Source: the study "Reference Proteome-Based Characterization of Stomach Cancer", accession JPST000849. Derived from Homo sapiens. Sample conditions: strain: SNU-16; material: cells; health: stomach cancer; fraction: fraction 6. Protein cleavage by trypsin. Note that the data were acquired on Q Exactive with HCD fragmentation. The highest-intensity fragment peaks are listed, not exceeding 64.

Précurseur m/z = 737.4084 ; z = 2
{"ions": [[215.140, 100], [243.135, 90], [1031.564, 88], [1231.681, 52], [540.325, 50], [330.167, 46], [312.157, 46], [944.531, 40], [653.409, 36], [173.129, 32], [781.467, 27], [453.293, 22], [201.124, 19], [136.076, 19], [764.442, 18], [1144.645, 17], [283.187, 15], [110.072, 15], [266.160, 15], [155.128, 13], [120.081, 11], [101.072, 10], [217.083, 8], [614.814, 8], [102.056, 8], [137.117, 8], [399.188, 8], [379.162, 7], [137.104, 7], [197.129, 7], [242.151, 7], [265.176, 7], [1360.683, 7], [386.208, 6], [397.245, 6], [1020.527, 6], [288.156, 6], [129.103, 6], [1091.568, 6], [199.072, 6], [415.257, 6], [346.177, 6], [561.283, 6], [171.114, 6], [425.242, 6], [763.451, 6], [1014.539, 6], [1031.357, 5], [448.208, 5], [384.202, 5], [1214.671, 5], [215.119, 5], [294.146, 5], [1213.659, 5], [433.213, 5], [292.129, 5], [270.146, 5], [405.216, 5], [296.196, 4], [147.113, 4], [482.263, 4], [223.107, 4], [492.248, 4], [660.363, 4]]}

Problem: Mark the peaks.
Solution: a2+ = 215.140, b2+ = 243.135, y9+ = 1031.564, y11+ = 1231.681, y5+ = 540.325, b3+ = 330.167, b3-H2O+ = 312.157, y8+ = 944.531, y6+ = 653.409, SL-CO internal = 173.129, y7+ = 781.467, y4+ = 453.293, SL internal = 201.124, Y immonium = 136.076, y7-NH3+ = 764.442, y10+ = 1144.645, y2+ = 283.187, y2-NH3+ = 266.160, y1+ = 155.128, Q immonium = 101.072, ES internal = 217.083, E immonium = 102.056, y1-H2O+ = 137.117, SYQ internal = 379.162, QL internal = 242.151, y2-H2O+ = 265.176, QLSG internal = 386.208, SLS internal = 288.156, ES-H2O internal = 199.072, GL internal = 171.114, b4-H2O+ = 425.242, y7-H2O+ = 763.451, y9-NH3+ = 1014.539, YQ internal = 292.129, SLS-H2O internal = 270.146, YQL internal = 405.216, LSYQ internal = 492.248

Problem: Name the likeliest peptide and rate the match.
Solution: LESLSYQLSGLQK[Label:13C(6)15N(2)], probability 99%

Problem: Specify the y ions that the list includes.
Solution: y1, y2, y4, y5, y6, y7, y8, y9, y10 and y11.

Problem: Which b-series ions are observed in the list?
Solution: b2 and b3.